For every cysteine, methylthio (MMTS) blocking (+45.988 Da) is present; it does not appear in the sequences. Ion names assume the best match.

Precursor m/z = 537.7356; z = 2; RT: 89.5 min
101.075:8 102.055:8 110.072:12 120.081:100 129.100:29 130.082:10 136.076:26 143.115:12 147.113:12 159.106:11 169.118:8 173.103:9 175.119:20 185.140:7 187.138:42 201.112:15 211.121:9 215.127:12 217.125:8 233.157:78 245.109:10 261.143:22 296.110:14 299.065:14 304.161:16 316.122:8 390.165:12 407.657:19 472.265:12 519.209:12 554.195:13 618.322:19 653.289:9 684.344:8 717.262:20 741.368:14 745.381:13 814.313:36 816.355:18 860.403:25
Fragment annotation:
y1 147.113
y2 296.110
y4 554.195
y5 717.262
y6 814.313
y6++ 407.657
PYE internal 390.165
PYEE internal 519.209
imm(E) 102.055
imm(F) 120.081
imm(Y) 136.076
Proposed sequence: LFPYEECK
Reliability: very strong
Alternative assignments: none
PTMs: only the fixed ones
Molecular formula: C49H71N9O14S2
Monoisotopic mass: 1073.4562 Da
Error: +0.4 ppm
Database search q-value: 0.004
Protein's organism: Gallus gallus
Specificity: one end was not made by the enzyme
Order not shown by the fragments: L1-F2

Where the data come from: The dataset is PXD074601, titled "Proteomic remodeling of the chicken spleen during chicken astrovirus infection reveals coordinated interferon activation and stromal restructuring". The specimen is from Gallus gallus. Sample conditions: strain: specific-pathogen-free White Leghorn; material: spleen; time: 4 days post-infection. Protease for the digest: trypsin. Instrument: Q Exactive.